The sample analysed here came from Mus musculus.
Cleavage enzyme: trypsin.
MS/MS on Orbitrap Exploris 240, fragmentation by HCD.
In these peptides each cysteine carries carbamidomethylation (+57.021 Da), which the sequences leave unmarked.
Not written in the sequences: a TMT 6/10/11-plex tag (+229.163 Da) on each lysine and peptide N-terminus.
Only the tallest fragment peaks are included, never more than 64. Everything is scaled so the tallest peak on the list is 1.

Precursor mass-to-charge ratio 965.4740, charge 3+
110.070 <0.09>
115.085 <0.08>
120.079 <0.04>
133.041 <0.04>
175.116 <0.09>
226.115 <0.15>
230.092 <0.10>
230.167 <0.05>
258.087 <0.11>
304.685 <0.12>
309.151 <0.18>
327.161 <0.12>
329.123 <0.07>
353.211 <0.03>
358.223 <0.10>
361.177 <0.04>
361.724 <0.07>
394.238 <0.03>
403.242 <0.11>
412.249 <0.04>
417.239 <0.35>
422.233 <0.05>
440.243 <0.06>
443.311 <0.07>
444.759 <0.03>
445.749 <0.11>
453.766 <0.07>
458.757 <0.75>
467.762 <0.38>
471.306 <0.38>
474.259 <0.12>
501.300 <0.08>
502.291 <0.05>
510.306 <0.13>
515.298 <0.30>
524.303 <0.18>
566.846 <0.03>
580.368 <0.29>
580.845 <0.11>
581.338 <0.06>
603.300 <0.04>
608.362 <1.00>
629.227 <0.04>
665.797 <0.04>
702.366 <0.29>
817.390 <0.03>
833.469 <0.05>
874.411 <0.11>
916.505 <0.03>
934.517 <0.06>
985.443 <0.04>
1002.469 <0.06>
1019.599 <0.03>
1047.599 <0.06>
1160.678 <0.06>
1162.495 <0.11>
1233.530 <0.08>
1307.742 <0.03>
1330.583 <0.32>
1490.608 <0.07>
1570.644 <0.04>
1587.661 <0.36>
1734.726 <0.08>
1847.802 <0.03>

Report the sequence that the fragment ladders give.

The precursor ion at m/z 965.4740 carries charge 3+, so its neutral mass is 2893.400 Da.

y-ion series, C-terminus onward, starting at 19.018 (water plus a proton):
y1 175.116: +156.098 = R
y? 361.177: +186.061 = a gap that may be W, or A + D, or E + G (this step gives no order)
y? 474.259: +113.082 = L/I
y? 603.300: +129.041 = E
y? 702.366: +99.066 = V
y? 817.390: +115.024 = D
y? 874.411: +57.021 = G
y? 1002.469: +128.058 = Q
y? 1162.495: +160.026 = C(+57.02)
y? 1233.530: +71.035 = A
y? 1330.583: +97.053 = P
y? 1490.608: +160.025 = C(+57.02)
y? 1587.661: +97.053 = P
y? 1734.726: +147.065 = F
y? 1847.802: +113.076 = L/I
Subtract the last y ion from the whole peptide (MH+): 1046.61 = residues not identified by this step

Reading from the N-terminal end, the b series starts at a proton (1.007):
b? 358.223: +357.216 = a gap that may be Q, or A + G, after taking off the terminal +229.16 (this step gives no order)
b? 471.306: +113.083 = L/I
b? 608.362: +137.056 = H
b? 833.469: +225.107 = a gap that may be P + Q (this step gives no order)
b? 934.517: +101.048 = T
b? 1047.599: +113.082 = L/I
b? 1160.678: +113.079 = L/I
b? 1307.742: +147.064 = F

Putting the steps together: {357.216}LH{225.107}TLLFPCPACQGDVEL{186.061}R. This is not a full sequence. L is written for L/I.

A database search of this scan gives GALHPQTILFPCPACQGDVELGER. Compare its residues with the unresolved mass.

357.216 Da is [+229.1629]-GA, whose residues add up to 357.222.
225.107 Da is PQ, whose residues add up to 225.111.
186.061 Da is GE, whose residues add up to 186.064.
The peptide's calculated mass is 2893.442 Da.

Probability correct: 99%
Fragment annotation: 175.116 y1 | 361.177 y3 | 474.259 y4 | 603.300 y5 | 702.366 y6 | 817.390 y7 | 874.411 y8 | 1002.469 y9 | 1162.495 y10 | 1233.530 y11 | 1330.583 y12 | 665.797 y12++ | 1490.608 y13 | 1587.661 y14 | 1734.726 y15 | 1847.802 y16 | 358.223 b2 | 471.306 b3 | 608.362 b4 | 304.685 b4++ | 353.211 b5++ | 833.469 b6 | 417.239 b6++ | 934.517 b7 | 467.762 b7++ | 1047.599 b8 | 524.303 b8++ | 1160.678 b9 | 580.845 b9++ | 1307.742 b10 | 985.443 y9-NH3 | 1570.644 y14-NH3 | 916.505 b7-H2O | 458.757 b7-H2O++ | 515.298 b8-H2O++ | 443.311 a3 | 580.368 a4 | 1019.599 a8 | 226.115 internal-PQ | 230.092 internal-PC-CO | 258.087 internal-PC | 309.151 internal-PQT-H2O | 327.161 internal-PQT | 329.123 internal-CPA | 440.243 internal-PQTI | 629.227 internal-PACQGD | 110.070 imm(H) | 120.079 imm(F) | 133.041 imm(C(cam)) | 230.167 intact tag